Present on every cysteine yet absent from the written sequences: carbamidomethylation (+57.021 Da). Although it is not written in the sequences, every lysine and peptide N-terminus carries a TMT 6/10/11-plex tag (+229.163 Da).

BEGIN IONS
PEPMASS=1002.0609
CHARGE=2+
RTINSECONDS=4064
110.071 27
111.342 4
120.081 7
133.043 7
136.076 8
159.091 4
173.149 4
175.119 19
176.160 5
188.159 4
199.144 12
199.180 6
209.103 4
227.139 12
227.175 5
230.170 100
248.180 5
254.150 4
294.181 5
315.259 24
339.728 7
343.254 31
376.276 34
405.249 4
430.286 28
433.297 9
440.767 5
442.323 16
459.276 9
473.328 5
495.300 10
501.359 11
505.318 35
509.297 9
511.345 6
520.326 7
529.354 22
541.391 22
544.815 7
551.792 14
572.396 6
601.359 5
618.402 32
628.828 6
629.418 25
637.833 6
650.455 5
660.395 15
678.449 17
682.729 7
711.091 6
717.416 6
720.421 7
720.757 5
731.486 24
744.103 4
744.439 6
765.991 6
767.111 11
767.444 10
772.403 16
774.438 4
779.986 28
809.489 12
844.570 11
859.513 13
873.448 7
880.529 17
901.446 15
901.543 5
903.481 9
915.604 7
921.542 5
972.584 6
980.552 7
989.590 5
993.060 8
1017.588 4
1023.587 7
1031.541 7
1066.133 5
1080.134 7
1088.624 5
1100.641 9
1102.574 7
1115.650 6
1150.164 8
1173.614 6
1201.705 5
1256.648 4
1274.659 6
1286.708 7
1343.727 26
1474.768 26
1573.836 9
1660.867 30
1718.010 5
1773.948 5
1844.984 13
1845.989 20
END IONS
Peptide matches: {"ISVMGGEQAATVLATVAR": "99%"}
Modifications: only the fixed ones | Formula: C83[13C]4H152N23[15N]O27S | Theoretical neutral mass: 2002.1084 Da | Precursor error: -0.6 ppm | Intensity explained: 37% | Cleavages seen: 12 of 17 | Protein match: Methylcrotonoyl-CoA carboxylase beta chain, mitochondrial (Mccc2, Q3ULD5) | Location: 470-487 | Species: Mus musculus
Ions assigned: 175.119 = y1+; 230.170 = cleaved tag; 315.259 = a1+; 343.254 = b1+; 430.286 = b2+; 501.359 = a3+; 511.345 = b3-H2O+; 529.354 = b3+; 660.395 = b4+; 717.416 = b5+; 774.438 = b6+; 901.543 = y9+; 903.481 = b7+; 972.584 = y10+; 993.060 = parent-H2O++; 1031.541 = b8+; 1100.641 = y11+; 1102.574 = b9+; 1173.614 = b10+; 1256.648 = b11-H2O+; 1274.659 = b11+; 1286.708 = y13+; 1343.727 = y14+; 1474.768 = y15+; 1573.836 = y16+; 1660.867 = y17+

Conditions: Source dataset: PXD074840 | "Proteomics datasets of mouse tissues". Sample species: Mus musculus. Sample conditions: strain: C57BL/6N; sex: male and female mixed in TMT set. Enzymatic digestion was performed using trypsin. The peptide ions were fragmented by HCD; the mass spectrometer was Orbitrap Exploris 240.